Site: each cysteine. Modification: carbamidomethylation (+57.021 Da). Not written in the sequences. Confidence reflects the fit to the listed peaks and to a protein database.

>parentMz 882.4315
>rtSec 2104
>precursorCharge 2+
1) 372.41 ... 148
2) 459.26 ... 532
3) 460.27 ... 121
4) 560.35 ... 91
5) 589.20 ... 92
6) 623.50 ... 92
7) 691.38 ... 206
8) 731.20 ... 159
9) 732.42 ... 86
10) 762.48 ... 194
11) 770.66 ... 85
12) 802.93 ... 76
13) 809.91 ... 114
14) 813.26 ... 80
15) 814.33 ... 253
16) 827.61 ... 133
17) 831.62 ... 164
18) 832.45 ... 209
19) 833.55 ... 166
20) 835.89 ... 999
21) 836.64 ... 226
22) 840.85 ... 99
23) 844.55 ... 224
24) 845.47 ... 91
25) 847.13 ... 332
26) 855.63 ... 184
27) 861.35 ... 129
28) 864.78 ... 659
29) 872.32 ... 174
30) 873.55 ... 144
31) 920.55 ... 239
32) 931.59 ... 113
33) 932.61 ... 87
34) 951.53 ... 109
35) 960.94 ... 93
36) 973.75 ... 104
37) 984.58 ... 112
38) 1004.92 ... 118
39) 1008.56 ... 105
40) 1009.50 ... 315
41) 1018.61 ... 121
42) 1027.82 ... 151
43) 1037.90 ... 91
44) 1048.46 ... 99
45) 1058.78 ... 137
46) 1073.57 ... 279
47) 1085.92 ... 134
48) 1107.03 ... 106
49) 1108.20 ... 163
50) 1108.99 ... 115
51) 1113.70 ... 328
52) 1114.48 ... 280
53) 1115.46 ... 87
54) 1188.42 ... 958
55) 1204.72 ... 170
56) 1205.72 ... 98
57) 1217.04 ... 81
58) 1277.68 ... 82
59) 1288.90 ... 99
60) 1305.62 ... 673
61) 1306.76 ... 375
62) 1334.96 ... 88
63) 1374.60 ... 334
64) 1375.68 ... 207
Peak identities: 372.41 y3 | 459.26 y4 | 560.35 y5 | 691.38 y6 | 762.48 y7 | 920.55 y9 | 589.20 b6 | 844.55 b9 | 931.59 b10 | 1073.57 b12 | 1204.72 b13 | 1305.62 b14 | 984.58 b11-H2O | 1374.60 b15-H2O | 460.27 y4 13C | 845.47 b9 13C | 1205.72 b13 13C | 1306.76 b14 13C | 1375.68 b15-H2O 13C
Call: [Acetyl]-SSDSAVAALSAAMTSPQK
Assignment confidence: 99%
Modifications: acetylation on the N-terminus | Theoretical neutral mass: 1762.8407 Da | Error: +4.4 ppm | Order not fixed by the main ion series: S1-V6, A7-L9, P16-K18

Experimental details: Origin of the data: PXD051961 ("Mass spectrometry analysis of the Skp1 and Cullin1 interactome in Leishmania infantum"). The sample is from Leishmania infantum. Promastigote NP-40 lysates (20 mg protein) immunoprecipitated with anti-myc beads, on-bead trypsin digestion, C18 StageTip desalting; EASY-nLC PicoFrit C18 65 min gradient, Orbitrap Velos DDA top20 CID; Proteome Discoverer/Sequest. Sample details: material: promastigote cells; genotype: 3xmyc-mCherry::CUL1 tagged; treatment: anti-myc pull-down, bait CUL1; extract: anti-myc immunoprecipitate, on-bead tryptic digest. Digestion enzyme: trypsin. Instrument: LTQ Orbitrap Velos, CID. Fragments were measured at unit resolution, so match them within 0.5 m/z.